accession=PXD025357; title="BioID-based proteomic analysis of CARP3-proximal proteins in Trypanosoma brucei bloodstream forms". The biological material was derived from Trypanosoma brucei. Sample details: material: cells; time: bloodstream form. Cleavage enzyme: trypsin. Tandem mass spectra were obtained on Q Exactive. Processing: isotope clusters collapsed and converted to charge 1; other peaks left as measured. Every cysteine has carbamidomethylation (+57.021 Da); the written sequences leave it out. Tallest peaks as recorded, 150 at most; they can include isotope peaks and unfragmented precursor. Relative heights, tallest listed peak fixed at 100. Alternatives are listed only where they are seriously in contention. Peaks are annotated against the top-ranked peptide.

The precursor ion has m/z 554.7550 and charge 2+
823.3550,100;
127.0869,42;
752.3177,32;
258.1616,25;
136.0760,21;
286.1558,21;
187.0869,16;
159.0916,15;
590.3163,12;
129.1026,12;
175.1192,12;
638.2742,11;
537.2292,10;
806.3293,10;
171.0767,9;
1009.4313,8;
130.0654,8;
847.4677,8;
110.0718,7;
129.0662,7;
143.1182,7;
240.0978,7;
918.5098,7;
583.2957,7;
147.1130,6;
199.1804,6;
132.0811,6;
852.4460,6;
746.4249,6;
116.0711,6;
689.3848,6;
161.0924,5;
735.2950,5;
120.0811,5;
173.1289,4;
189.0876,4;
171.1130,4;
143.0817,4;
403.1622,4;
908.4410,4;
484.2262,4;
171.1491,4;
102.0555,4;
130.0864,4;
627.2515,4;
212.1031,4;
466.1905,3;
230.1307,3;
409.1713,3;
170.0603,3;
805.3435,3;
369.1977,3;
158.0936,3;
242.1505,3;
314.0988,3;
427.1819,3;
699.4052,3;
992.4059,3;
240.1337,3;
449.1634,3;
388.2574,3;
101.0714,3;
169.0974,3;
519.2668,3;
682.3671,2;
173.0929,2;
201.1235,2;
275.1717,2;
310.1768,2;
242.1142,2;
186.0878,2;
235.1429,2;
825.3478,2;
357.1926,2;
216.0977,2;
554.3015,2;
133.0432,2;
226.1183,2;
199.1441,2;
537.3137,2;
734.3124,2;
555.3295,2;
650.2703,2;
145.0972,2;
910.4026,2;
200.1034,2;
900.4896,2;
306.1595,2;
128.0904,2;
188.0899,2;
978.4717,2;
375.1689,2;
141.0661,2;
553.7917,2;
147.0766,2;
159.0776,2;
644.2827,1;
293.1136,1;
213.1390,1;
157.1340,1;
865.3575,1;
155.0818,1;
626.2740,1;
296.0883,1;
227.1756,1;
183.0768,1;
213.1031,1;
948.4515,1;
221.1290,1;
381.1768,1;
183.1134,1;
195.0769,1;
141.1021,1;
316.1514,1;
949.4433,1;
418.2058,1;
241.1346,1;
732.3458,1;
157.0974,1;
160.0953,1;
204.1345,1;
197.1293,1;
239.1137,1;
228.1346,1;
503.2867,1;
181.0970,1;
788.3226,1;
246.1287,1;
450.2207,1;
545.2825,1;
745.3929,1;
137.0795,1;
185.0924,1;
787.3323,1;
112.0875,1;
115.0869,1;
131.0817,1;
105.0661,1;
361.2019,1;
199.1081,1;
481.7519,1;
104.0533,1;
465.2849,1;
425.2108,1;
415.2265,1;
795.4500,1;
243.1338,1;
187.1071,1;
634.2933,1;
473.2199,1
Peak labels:
  175.12 y1 +R
  306.16 y2 +M
  466.19 y3 +C
  537.23 y4 +A
  638.27 y5 +T
  752.32 y6 +N
  823.36 y7 +A
  1009.43 y8 +W
  286.16 b2 +VW
  357.19 b3 +A
  158.09 y1-NH3
  449.16 y3-NH3
  734.31 y6-H2O
  735.30 y6-NH3
  805.34 y7-H2O
  806.33 y7-NH3
  992.41 y8-NH3
  258.16 a2
  145.10 int TA-CO
  155.08 int TA-H2O
  173.09 int TA
  186.09 int AN
  216.10 int NT
  104.05 imm(M)
  112.09 imm(R-NH3)
  133.04 imm(C(cam))
  159.09 imm(W)
  160.10 imm(W) isotope
Call: VWANTACMR
Assignment confidence: almost certain
Competing matches: none found
Mods: only the fixed ones; Calculated mass: 1107.4954 Da; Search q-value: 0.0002; Precursor neutral mass: 1107.495 Da